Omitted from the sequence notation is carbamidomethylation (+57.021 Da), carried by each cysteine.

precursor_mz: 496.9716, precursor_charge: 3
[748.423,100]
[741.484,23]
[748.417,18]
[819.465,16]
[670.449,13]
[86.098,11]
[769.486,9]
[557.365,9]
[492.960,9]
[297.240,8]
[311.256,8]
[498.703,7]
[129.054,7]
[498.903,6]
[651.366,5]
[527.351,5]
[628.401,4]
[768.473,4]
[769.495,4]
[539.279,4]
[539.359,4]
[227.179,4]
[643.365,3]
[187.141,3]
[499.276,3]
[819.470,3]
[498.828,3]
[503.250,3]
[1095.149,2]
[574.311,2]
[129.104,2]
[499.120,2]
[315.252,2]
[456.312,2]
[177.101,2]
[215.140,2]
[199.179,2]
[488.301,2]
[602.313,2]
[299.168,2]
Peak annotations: [(488.301, "y4"), (651.366, "y5"), (748.423, "y6"), (819.465, "y7"), (215.140, "b2"), (557.365, "b5"), (670.449, "b6"), (741.484, "b7"), (539.359, "b5-H2O"), (187.141, "a2"), (503.250, "int. PYEL"), (86.098, "immonium L/I")]
Top hit: TIKTLIAPYELVK (0.99)
Calculated monoisotopic mass: 1487.8963 Da
Precursor mass error: -2.2 ppm
Intensity explained: 60%
Source protein: UDP-N-acetylglucosamine 1-carboxyvinyltransferase (murA, Q3KHZ4)
Protein positions: 78-90
Organism: Pseudomonas fluorescens
Observed mass: 1487.893 Da

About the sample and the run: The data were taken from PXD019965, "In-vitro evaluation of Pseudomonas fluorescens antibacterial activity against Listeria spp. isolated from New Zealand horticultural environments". The sample material stems from Pseudomonas fluorescens. Cultures grown 24 h in BHI broth, pelleted; whole-cell lysates urea-denatured, cysteines alkylated with iodoacetamide, trypsin digested; nanoLC-MS/MS on TripleTOF 6600 with information-dependent acquisition, ProteinPilot search against UniProt P. fluorescens. The protease used was trypsin. For these measurements the instrument was TripleTOF 6600.